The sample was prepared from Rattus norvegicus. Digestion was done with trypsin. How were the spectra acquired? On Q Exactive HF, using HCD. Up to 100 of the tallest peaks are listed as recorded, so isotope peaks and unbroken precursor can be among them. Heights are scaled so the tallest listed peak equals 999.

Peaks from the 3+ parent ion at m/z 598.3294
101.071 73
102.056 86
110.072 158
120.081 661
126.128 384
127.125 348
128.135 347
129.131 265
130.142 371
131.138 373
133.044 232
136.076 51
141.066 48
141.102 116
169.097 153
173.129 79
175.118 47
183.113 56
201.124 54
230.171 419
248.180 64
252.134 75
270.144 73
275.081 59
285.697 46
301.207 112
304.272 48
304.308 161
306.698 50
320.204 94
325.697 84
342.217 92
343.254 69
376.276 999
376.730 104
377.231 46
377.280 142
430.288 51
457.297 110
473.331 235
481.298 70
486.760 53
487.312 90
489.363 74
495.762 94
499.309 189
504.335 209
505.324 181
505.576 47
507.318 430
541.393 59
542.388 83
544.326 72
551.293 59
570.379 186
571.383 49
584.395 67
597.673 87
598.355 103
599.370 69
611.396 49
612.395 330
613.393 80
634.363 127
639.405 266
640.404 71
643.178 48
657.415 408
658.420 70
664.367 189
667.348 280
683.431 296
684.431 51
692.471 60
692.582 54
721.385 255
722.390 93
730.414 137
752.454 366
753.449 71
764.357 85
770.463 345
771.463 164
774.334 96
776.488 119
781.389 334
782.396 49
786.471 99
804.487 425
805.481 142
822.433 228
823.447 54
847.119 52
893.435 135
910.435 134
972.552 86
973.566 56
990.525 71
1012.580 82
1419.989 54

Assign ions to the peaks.
102.056,E immonium
126.128,tag reporter
127.125,tag reporter
128.135,tag reporter
129.131,tag reporter
130.142,tag reporter
131.138,tag reporter
133.044,C(cam) immonium
230.171,intact tag
301.207,b1
376.276,y1
377.280,y1 13C
481.298,b3-18
499.309,b3
507.318,y2
584.395,a4
612.395,b4
613.393,b4 13C
667.348,y3
683.431,b5
684.431,b5 13C
752.454,b6-18
764.357,y4-17
770.463,b6
771.463,b6 13C
781.389,y4
782.396,y4 13C
910.435,y5
1012.580,b8

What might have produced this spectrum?
[TMT6plex]-APTLASLENC[Carbamidomethyl]MK[TMT6plex]
Estimated confidence: very strong

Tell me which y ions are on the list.
y1, y2, y3, y4 and y5.

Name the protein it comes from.
SEC63 homolog, protein translocation regulator (Sec63, A0A8I5ZYJ9), residues 357 to 368.